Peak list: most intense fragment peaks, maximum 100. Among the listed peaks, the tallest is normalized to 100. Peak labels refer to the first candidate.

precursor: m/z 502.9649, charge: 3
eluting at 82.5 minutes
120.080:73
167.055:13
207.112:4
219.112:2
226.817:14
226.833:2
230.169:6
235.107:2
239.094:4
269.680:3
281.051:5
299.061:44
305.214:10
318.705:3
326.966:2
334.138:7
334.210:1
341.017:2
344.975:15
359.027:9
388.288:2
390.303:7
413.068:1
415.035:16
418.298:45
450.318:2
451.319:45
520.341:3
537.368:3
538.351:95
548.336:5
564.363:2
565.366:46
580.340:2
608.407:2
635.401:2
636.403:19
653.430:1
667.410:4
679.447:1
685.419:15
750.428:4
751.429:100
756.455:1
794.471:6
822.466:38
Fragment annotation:
451.32	y1
538.35	y2
269.68	y2(2+)
685.42	y3
756.46	y4
418.30	b1
565.37	b2
636.40	b3
751.43	b4
822.47	b5
520.34	y2-18
667.41	y3-18
334.21	y3-18(2+)
390.30	a1
537.37	a2
608.41	a3
794.47	a5
207.11	FS-28 internal
219.11	FA internal
235.11	FS internal
334.14	FAD internal
120.08	immonium F
305.21	cleaved tag
Peptide candidates:
1. [+304.2071]-LFADAFSK[+304.2071] [confident]
Modifications: a TMTpro tag on the N-terminus and a TMTpro tag on K8
Elemental formula: C59[13C]14H113N11[15N]4O18
Bonds covered: 7 of 7
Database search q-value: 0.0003
Observed mass: 1505.873 Da
Order not shown by the fragments: none

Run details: Proteolysis was carried out with trypsin. Instrument: Orbitrap Fusion Lumos.